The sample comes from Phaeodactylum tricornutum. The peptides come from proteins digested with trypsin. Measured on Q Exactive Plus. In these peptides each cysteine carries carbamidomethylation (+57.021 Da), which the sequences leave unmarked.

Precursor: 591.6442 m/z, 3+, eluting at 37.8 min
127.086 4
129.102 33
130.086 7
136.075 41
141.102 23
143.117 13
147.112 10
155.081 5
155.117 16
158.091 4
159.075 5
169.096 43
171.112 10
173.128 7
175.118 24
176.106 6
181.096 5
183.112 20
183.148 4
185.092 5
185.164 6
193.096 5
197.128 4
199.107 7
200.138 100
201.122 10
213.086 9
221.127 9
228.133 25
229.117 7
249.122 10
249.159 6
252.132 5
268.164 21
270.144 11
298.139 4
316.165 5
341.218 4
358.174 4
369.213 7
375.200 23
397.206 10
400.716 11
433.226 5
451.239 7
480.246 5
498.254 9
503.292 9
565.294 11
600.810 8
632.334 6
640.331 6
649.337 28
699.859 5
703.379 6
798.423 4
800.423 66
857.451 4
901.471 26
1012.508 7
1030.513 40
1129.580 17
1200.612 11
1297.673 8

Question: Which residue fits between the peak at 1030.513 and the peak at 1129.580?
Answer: A difference of 99.067 is observed; it matches valine (V), residue mass 99.068.

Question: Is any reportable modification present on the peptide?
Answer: No.

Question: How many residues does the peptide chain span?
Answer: 16 residues long.

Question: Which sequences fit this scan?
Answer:
- NLFTPAVETPAEKAER, almost certain

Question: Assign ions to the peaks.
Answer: y1 +R = 175.118; y4 +KAE = 503.292; y5 +E = 632.334; y7 +PA = 800.423; y7(2+) = 400.716; y8 +T = 901.471; y8(2+) = 451.239; y9 +E = 1030.513; y10 +V = 1129.580; y10(2+) = 565.294; y11 +A = 1200.612; y11(2+) = 600.810; y12 +P = 1297.673; y12(2+) = 649.337; b2 +NL = 228.133; b3 +F = 375.200; b13(2+) = 699.859; y1-17 = 158.091; y9-18 = 1012.508; y12-18(2+) = 640.331; b3-17 = 358.174; a2 = 200.138; internal PA-28 = 141.102; internal AV-28 = 143.117; internal PA = 169.096; internal AV = 171.112; internal TP-18 = 181.096; internal TP = 199.107; internal VE-28 = 201.122; internal FT-28 = 221.127; internal VE = 229.117; internal FT = 249.122; internal TPA-18 = 252.132; internal PAV = 268.164; internal TPA = 270.144; internal PAE = 298.139; internal TPAV = 369.213; internal PAVE = 397.206; internal PAVET = 498.254

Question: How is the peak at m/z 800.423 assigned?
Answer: m/z 800.423 is due to y7, that is, the last 7 residues (PAEKAER), charge 1+.

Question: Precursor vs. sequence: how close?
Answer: Against the calculated m/z of 591.6441, the error is +0.2 ppm.